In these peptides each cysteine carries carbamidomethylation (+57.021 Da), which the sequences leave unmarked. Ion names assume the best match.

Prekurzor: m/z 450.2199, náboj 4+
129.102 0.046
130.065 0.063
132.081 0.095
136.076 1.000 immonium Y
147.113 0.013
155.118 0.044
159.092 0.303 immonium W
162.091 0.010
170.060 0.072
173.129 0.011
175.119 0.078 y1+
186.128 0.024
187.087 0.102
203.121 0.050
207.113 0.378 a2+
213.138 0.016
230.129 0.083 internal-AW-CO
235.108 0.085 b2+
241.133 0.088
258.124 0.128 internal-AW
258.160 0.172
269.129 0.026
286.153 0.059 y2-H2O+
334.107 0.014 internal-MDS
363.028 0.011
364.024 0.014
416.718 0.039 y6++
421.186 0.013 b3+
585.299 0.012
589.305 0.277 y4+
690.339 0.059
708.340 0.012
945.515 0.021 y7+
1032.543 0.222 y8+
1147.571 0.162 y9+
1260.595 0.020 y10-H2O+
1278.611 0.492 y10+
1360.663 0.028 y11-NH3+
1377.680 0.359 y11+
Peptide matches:
#1 YAWVMDSIKDERER [very strong, 99%]
Modified residues: none
Error: -0.6 ppm
Matched intensity: 80%
Backbone bonds with an ion: 9 of 13
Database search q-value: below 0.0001
Source protein: Elongation factor 1-alpha (ef1a, A0A060HQ54)
Residues: 58-71
Residues whose order the peaks leave open: Y1-A2, K9-D10, E11-E13

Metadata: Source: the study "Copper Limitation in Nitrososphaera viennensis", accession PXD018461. Species: Nitrososphaera viennensis EN76. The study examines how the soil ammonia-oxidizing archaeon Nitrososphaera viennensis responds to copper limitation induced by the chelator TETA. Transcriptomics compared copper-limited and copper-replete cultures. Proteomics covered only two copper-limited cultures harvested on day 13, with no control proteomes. Experimental condition: strain: EN76; material: cells; treatment: copper limitation (TETA chelator); time: 13 days; extract: TRIzol protein extract. Proteolysis was carried out with trypsin. Tandem mass spectra were obtained on Q Exactive Plus. Peaks come from MaxQuant's processed lists, in which most multiply charged fragments are given as 1+.